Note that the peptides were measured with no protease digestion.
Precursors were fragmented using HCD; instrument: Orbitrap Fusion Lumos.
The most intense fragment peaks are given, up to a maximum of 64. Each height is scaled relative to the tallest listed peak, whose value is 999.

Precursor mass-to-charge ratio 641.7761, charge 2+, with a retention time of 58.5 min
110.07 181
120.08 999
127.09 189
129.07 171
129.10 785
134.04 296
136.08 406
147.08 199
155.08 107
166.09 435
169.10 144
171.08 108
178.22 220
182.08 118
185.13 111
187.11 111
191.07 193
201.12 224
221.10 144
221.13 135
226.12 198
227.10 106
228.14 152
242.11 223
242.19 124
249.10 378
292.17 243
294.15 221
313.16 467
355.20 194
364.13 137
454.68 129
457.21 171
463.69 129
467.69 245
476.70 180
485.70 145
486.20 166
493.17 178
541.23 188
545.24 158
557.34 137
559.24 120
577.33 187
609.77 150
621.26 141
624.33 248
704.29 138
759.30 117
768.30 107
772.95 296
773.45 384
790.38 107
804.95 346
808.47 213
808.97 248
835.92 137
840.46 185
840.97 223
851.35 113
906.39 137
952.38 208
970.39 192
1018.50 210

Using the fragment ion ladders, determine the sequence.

The precursor, m/z 641.7761 with charge state 2+, has neutral mass 1281.538 Da.

y-ion ladder, read starting at the C-terminus, from H2O plus a proton (19.018):
y1 166.09: +147.07 = F
y2 313.16: +147.07 = F
y? 790.38: +477.22 = an open gap
Last y ion to whole peptide (MH+): 492.16 = an open gap

From a start of one proton (1.007), the b ions read from the N-terminal end:
b2 249.10: +248.09 = possibly M(+15.99) + T (order not shown)
b3 364.13: +115.03 = D
b4 493.17: +129.04 = E
b5 621.26: +128.09 = K
b6 768.30: +147.04 = M(+15.99)
b8 970.39: +202.09 = possibly A + M, or C + V, or T + T (order not shown)
Beyond the last b ion, up to the whole peptide (MH+, less water): 294.14 = a mass that would fit F + F

These singly charged ions give only part of the sequence: [248.09 Da]DEKM(ox)[202.09 Da]FF.

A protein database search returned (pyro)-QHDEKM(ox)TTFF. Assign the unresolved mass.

Gap 248.09 -> (pyro)-QH (248.091)
Gap 202.09 -> TT (202.095)
The peptide's calculated mass is 1281.534 Da.

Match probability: 99%
Peak assignments: 120.08 -> F immonium, 313.16 -> y2, 166.09 -> y1, 249.10 -> b2, 952.38 -> b8-H2O, 970.39 -> b8, 110.07 -> H immonium, 476.70 -> b8-H2O^2, 493.17 -> b4, 486.20 -> b8^2 M+1, 609.77 -> precursor-CH4SO^2, 485.70 -> b8^2, 221.10 -> a2, 621.26 -> b5, 906.39 -> b8-CH4SO, 364.13 -> b3, 559.24 -> b9^2, 851.35 -> b7-H2O, 768.30 -> b6, 790.38 -> y6